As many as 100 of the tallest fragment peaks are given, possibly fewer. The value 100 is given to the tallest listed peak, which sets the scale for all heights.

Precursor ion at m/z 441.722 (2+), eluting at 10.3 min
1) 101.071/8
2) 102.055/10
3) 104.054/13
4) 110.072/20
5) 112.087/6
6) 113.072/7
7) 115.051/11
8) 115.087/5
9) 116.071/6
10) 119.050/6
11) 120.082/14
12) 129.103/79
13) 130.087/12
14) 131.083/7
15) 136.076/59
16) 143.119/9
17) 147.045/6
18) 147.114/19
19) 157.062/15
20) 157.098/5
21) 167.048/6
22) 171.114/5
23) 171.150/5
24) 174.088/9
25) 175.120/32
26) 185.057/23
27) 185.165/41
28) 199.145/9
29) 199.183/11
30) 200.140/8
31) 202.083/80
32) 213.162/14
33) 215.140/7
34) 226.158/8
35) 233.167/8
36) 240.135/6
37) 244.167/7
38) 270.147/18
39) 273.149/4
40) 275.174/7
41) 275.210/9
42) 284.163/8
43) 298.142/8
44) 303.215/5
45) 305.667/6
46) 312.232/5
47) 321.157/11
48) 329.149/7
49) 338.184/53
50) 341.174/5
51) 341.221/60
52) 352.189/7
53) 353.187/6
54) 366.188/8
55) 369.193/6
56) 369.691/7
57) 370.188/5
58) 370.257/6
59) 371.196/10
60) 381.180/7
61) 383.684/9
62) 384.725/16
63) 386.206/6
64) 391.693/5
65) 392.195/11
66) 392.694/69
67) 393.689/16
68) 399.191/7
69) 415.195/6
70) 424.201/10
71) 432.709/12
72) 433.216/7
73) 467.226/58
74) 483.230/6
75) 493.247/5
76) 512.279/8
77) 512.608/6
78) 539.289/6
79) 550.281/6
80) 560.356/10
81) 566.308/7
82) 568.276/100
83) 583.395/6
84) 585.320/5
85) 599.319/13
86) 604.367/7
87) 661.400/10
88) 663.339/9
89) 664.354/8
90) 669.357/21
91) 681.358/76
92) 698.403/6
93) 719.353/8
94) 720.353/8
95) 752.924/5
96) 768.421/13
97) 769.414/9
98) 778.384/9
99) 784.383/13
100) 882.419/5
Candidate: SNLTEYR 0.99
Modifications: none | Calculated monoisotopic mass: 881.4243 Da | Matched intensity: 37% | Backbone bonds with an ion: 5 of 6 | Observed mass: 881.429 Da
Ions assigned:
| m/z | ion |
|---|---|
| 102.055 | imm E |
| 112.087 | imm R-NH3 |
| 136.076 | imm Y |
| 174.088 | a2 |
| 175.120 | y1 |
| 185.057 | b2-NH3 |
| 202.083 | b2 |
| 298.142 | b3-NH3 |
| 321.157 | y2-NH3 |
| 338.184 | y2 |
| 399.191 | b4-NH3 |
| 467.226 | y3 |
| 568.276 | y4 |
| 681.358 | y5 |
| 778.384 | y6-NH3 |

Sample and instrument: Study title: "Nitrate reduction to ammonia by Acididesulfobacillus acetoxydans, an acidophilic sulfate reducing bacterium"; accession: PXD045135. The sample material stems from Acididesulfobacillus acetoxydans. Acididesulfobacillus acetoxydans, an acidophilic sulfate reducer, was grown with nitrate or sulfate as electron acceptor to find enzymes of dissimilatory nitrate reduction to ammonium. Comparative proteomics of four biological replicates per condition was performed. Recorded for this sample: strain: DSM 29876; material: cells; medium: anoxic basal medium with glycerol and yeast extract; time: mid-exponential phase; treatment: nitrate as electron acceptor (20 mM nitrate). Enzymatic digestion was performed using trypsin. Acquisition details: instrument Orbitrap Exploris 480, fragmentation HCD.